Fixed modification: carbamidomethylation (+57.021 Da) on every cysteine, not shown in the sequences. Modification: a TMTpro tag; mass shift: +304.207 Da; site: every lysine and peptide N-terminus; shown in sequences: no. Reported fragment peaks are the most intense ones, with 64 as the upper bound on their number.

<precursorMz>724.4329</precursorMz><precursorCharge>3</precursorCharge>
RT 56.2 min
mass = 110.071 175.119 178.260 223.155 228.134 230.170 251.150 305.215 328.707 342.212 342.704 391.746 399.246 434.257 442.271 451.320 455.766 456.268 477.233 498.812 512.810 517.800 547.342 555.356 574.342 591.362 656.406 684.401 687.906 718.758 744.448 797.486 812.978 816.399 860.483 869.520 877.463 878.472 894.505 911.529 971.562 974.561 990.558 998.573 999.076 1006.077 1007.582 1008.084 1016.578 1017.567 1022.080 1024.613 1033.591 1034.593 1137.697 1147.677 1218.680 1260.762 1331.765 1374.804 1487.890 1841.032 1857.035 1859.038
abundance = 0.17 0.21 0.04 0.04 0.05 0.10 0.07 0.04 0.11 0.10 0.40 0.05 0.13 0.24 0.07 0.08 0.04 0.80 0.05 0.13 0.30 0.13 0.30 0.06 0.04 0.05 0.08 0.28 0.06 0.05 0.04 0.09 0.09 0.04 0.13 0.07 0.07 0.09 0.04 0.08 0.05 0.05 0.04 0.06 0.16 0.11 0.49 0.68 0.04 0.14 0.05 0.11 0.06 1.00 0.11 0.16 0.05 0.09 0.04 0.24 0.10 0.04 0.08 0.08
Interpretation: ELHINLIPSKQDR
Est. probability: 99%
Mods: only the fixed ones
Error: +2.3 ppm
Explained intensity: 71%
Bond coverage: 8 of 12
Protein match: Heat shock protein HSP 90-alpha (Hsp90aa1, P07901)
Protein positions: 75-87
Protein's organism: Mus musculus
Neutral mass: 2170.277 Da
Stretches of unproven order: P8-D12
What each peak is: 110.07 imm(H); 175.12 y1+; 223.16 int LH-CO; 228.13 int IN; 251.15 int LH; 305.22 whole tag; 342.70 b3++; 399.25 b4++; 434.26 b1+; 456.27 b5++; 512.81 b6++; 517.80 y6++; 547.34 b2+; 574.34 y7++; 656.41 a3+; 684.40 b3+; 687.91 y9++; 718.76 parent-NH3+++; 744.45 y10++; 797.49 b4+; 812.98 y11++; 860.48 int PSKQD; 869.52 y12++; 894.51 b5-NH3+; 911.53 b5+; 1007.58 b6-NH3+; 1016.58 y6-H2O+; 1017.57 y6-NH3+; 1024.61 b6+; 1034.59 y6+; 1137.70 b7+; 1147.68 y7+; 1260.76 y8+; 1374.80 y9+; 1487.89 y10+

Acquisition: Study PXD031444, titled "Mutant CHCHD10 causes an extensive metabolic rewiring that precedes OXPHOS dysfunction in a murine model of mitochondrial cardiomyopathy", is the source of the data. The specimen is from Mus musculus. Conditions of this sample: material: heart. Digestion enzyme: trypsin. Mass spectrometer: Orbitrap Fusion Lumos. Fragmentation method: HCD.